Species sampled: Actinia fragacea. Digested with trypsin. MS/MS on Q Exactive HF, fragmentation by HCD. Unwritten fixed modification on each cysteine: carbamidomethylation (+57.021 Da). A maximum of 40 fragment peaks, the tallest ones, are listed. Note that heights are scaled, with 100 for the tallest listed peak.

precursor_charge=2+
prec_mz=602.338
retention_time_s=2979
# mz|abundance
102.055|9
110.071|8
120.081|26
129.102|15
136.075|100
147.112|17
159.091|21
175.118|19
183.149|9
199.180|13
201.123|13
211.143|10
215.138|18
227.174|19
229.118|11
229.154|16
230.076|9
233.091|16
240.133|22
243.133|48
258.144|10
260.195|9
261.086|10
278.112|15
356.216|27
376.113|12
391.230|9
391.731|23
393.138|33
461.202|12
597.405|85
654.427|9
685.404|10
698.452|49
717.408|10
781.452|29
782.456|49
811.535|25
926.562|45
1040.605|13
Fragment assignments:
  136.075 Imm-Y
  597.405 y5
  698.452 y6
  926.562 y8
  393.138 b3
  811.535 y7
  175.118 y1
  227.174 int(IL)
  215.138 int(LT)
  278.112 b2
  1040.605 y9
  199.180 int(IL-CO)
  201.123 int(DL-CO)
  376.113 b3-NH3
  229.118 int(DL)
  211.143 int(PI)
  261.086 b2-NH3
  183.149 int(PI-CO)
  230.076 int(ND)
Possible sequences:
1. YNDLTPILVR 99%
Elemental formula: C55H90N14O16; Monoisotopic mass: 1202.6659 Da; Cleavages seen: 6 of 9; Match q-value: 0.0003; Neutral mass: 1202.661 Da; Specificity: one end was not made by the enzyme; Residues whose order the peaks leave open: P6-V9